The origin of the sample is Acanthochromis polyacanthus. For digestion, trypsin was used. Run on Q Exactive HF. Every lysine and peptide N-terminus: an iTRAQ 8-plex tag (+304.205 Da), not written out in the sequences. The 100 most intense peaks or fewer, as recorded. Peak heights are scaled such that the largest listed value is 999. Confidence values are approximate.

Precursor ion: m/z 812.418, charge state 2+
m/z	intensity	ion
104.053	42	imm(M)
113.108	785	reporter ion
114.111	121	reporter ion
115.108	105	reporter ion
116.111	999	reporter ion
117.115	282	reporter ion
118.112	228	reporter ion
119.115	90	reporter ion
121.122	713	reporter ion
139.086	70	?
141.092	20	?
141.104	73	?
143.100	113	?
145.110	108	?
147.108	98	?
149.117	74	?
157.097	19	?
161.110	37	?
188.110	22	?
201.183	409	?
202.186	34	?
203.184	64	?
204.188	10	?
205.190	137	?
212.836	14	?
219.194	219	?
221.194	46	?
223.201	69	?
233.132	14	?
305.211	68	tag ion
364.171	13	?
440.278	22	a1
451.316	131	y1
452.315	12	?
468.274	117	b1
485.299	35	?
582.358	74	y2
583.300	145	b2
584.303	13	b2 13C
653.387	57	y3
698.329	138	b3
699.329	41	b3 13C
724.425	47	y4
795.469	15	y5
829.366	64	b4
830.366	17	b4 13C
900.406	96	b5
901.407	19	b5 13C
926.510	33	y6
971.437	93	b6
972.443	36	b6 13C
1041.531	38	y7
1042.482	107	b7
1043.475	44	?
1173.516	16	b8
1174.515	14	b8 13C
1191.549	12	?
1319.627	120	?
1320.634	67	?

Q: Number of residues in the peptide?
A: Number of residues: 9.

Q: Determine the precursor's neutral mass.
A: Neutral mass = 2 × (m/z − 1.00728) = 1622.821 Da.

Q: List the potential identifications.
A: YDDMAAAMK, probability 99%

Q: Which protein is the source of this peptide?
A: Tyrosine 3-monooxygenase/tryptophan 5-monooxygenase activation protein gamma (A0A3Q1FM47), residues 20 to 28 (shared; other genes: 3).

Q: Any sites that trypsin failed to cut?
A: Count: 0.

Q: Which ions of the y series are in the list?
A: y1, y2, y3, y4, y5, y6 and y7.